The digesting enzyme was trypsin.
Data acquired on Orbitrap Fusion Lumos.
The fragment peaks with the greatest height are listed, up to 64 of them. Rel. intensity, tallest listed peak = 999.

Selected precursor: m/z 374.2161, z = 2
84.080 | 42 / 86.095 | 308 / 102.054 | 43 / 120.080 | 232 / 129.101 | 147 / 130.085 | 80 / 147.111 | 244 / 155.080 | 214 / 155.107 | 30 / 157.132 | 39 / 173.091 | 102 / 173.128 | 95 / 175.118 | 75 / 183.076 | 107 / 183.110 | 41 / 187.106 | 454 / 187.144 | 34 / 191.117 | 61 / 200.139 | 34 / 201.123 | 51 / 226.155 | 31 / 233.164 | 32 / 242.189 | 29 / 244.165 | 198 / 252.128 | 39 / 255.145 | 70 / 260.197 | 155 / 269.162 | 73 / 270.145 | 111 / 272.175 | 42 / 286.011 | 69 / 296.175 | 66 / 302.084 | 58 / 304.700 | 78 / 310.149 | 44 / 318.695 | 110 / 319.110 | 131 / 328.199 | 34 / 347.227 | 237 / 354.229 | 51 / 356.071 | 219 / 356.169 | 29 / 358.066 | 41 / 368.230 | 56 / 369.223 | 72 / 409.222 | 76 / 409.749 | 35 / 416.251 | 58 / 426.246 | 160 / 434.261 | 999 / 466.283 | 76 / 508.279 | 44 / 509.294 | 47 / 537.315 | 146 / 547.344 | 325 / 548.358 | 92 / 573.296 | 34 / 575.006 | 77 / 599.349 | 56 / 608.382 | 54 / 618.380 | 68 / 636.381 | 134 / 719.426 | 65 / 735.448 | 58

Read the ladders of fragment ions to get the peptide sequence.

From precursor m/z 374.2161 and charge 2+, the neutral mass comes to 746.418 Da.

The y-ion series, read from the C-terminus, with a start of 19.018 (water plus a proton):
y1 147.111: +128.093 = K
y2 260.197: +113.086 = L/I
y3 347.227: +87.030 = S
y4 434.261: +87.034 = S
y5 547.344: +113.083 = L/I
y6 618.380: +71.036 = A
Between the last y ion and the whole peptide (MH+): 129.04 = E

EALSSLK, calculated mass 746.417 Da, is the peptide that was matched. The ladders do not distinguish L from I.

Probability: 0.99
Peak assignments: 84.080 -> immonium K-NH3 | 86.095 -> immonium L/I | 102.054 -> a1 | 129.101 -> y1-H2O | 130.085 -> y1-NH3 | 147.111 -> y1 | 173.091 -> a2 | 183.076 -> b2-H2O | 260.197 -> y2 | 347.227 -> y3 | 416.251 -> y4-H2O | 434.261 -> y4 | 547.344 -> y5 | 618.380 -> y6